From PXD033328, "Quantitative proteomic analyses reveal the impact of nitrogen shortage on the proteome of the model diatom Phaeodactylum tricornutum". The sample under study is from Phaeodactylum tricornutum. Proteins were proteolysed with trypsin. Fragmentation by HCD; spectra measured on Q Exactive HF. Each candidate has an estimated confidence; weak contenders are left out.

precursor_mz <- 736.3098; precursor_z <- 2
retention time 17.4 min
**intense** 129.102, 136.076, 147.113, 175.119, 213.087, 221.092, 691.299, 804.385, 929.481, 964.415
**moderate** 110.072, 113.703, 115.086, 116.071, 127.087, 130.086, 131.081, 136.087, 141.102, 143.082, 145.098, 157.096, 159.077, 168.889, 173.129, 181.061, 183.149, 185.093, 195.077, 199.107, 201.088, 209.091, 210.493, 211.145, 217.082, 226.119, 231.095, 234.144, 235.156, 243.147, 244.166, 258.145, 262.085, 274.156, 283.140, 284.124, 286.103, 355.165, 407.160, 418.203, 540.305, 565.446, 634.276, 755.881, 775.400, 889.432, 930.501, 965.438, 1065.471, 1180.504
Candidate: YGADTC(cam)IGSEQDR
ID confidence: very strong, 99%
Competing matches: nothing close
Modified residues: carbamidomethylation on C6
Precursor error: +0.4 ppm
Share of listed intensity explained: 44%
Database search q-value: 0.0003
Organism: Phaeodactylum tricornutum
Precursor neutral mass: 1470.605 Da
Residues the ladder does not order: Y1-G2, S9-E10, Q11-D12
Ions assigned:
mz,ion
136.076,Imm-Y
175.119,y1+
217.082,int. DT
221.092,b2+
258.145,int. IGS
262.085,int. TC(cam)
407.160,b4+
418.203,y3+
634.276,y5+
691.299,y6+
804.385,y7+
964.415,y8+
1065.471,y9+
1180.504,y10+